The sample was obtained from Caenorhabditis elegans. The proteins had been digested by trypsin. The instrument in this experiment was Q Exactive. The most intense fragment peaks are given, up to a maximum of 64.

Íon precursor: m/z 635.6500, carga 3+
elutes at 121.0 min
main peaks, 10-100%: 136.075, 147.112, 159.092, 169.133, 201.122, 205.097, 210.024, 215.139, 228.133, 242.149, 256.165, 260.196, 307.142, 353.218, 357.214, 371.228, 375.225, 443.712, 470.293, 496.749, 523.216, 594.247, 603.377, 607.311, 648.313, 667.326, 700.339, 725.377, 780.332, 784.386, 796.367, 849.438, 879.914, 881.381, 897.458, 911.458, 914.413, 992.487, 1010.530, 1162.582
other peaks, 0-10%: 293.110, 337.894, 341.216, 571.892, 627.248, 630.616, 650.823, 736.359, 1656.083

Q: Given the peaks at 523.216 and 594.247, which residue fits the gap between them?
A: Gap of 71.031 observed, consistent with residue mass 71.037 for alanine (A).

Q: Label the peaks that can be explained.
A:
147.112,y1
307.142,y2
523.216,y4
594.247,y5
780.332,y6
881.381,y7
371.228,b3
725.377,b6
911.458,b7
879.914,b14++
353.218,b3-H2O
215.139,internal IT
159.092,imm. W

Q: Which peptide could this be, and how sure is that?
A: KIEPEQWITWASEC[Carbamidomethyl]K 0.90

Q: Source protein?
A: Serine/threonine-protein phosphatase 6 catalytic subunit (pph-6, Q09496), residues 29 to 43.

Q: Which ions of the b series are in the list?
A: b3, b6, b7 and b14.

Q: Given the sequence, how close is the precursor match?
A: The mass error is +7.5 ppm, as the calculated m/z is 635.6452.

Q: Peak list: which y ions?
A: y1, y2, y4, y5, y6 and y7.